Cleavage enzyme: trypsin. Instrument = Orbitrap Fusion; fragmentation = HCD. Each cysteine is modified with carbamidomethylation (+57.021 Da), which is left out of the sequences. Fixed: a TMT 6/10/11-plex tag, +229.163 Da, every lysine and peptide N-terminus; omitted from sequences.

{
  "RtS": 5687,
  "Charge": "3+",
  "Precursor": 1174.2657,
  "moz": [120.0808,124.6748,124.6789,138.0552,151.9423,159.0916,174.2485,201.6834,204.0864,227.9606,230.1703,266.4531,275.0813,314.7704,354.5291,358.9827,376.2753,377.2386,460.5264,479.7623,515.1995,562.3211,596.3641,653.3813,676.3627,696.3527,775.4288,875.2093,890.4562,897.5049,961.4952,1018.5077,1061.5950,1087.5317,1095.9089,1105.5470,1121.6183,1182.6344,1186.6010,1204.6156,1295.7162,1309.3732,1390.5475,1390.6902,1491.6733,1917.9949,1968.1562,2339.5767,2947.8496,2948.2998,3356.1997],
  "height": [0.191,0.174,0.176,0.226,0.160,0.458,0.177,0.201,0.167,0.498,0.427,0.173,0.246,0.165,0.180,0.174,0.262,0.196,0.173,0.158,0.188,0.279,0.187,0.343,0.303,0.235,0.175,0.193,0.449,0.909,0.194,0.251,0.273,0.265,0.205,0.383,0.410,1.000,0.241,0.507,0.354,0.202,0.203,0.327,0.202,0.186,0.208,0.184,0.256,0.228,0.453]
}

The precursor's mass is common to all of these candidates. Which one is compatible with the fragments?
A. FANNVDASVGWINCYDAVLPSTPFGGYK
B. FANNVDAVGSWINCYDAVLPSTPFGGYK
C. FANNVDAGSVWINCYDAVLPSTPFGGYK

The answer is C.

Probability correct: 0.90
Ions assigned:
| m/z | ion |
|---|---|
| 376.2753 | y1 |
| 596.3641 | y3 |
| 653.3813 | y4 |
| 897.5049 | y6 |
| 1182.6344 | y9 |
| 1295.7162 | y10 |
| 377.2386 | b1 |
| 562.3211 | b3 |
| 676.3627 | b4 |
| 775.4288 | b5 |
| 890.4562 | b6 |
| 961.4952 | b7 |
| 1018.5077 | b8 |
| 1105.5470 | b9 |
| 1204.6156 | b10 |
| 1390.6902 | b11 |
| 1087.5317 | b9-H2O |
| 1186.6010 | b10-H2O |
| 275.0813 | int. NC |
| 120.0808 | imm. F |
| 159.0916 | imm. W |
| 230.1703 | cleaved tag |